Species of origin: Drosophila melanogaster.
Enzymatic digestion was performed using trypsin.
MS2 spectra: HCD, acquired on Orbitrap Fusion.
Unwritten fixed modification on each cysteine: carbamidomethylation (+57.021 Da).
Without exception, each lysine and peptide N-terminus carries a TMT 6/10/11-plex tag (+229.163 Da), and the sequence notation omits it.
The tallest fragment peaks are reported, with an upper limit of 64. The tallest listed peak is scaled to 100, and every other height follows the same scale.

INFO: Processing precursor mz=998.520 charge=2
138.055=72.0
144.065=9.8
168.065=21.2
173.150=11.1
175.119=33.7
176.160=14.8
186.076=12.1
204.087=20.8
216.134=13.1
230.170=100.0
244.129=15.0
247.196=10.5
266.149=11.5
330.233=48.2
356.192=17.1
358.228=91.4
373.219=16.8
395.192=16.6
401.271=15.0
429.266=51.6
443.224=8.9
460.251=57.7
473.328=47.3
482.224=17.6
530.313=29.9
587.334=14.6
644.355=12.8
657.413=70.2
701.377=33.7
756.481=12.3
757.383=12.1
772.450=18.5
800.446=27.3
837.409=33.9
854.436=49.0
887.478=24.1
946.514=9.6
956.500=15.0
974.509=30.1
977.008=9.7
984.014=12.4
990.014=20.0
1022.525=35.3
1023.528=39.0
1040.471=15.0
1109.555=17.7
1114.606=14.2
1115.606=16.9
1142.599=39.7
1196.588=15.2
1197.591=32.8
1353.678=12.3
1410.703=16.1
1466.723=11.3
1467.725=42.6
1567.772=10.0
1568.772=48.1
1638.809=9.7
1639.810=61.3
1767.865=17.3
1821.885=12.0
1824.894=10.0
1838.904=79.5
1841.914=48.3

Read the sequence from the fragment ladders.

The precursor, m/z 998.520 with charge state 2+, has neutral mass 1995.025 Da.

y series, C-terminal end first, starting from the mass of water plus a proton (19.018):
y1 175.119: +156.101 = R
y3 373.219: +198.100 = maybe P + T; order not shown
y4 460.251: +87.032 = S
y ion 757.383: +297.132 = an unresolved gap
y ion 854.436: +97.053 = P
y ion 1022.525: +168.089 = maybe A + P; order not shown
y ion 1109.555: +87.030 = S
y ion 1196.588: +87.033 = S
y ion 1466.723: +270.135 = maybe N + R; order not shown
y ion 1567.772: +101.049 = T
y ion 1638.809: +71.037 = A
Last y -> MH+ (whole peptide): 357.22 = Q with the terminal +229.16

Series: b; read from: N-terminus; start: a proton (1.007):
b1 358.228: +357.221 = Q with the terminal +229.16
b2 429.266: +71.038 = A
b3 530.313: +101.047 = T
b4 587.334: +57.021 = G
b5 644.355: +57.021 = G
b6 701.377: +57.022 = G
b7 800.446: +99.069 = V
b8 887.478: +87.032 = S
b9 974.509: +87.031 = S
b11 1142.599: +168.090 = maybe A + P; order not shown

Partial sequence: QATGGGVSS[168.090 Da]P[297.132 Da]S[198.100 Da]R.

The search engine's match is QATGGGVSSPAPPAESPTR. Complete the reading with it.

PA weighs 168.090, for the gap of 168.090.
PAE weighs 297.132, for the gap of 297.132.
PT weighs 198.100, for the gap of 198.100.
Its calculated mass is 1995.022 Da, and the precursor gives 1995.025.

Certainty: confident, 99%
Peak labels:
- 175.119: y1
- 373.219: y3
- 460.251: y4
- 757.383: y7
- 854.436: y8
- 1022.525: y10
- 1109.555: y11
- 1196.588: y12
- 1466.723: y16
- 1567.772: y17
- 1638.809: y18
- 358.228: b1
- 429.266: b2
- 530.313: b3
- 587.334: b4
- 644.355: b5
- 701.377: b6
- 800.446: b7
- 887.478: b8
- 974.509: b9
- 1142.599: b11
- 356.192: y3-NH3
- 443.224: y4-NH3
- 837.409: y8-NH3
- 956.500: b9-H2O
- 330.233: a1
- 401.271: a2
- 772.450: a7
- 946.514: a9
- 1114.606: a11
- 244.129: int(GVS)
- 266.149: int(PAP)
- 395.192: int(PPAE)
- 482.224: int(PPAES)
- 230.170: tag ion
- 1023.528: y10 isotope
- 1115.606: a11 isotope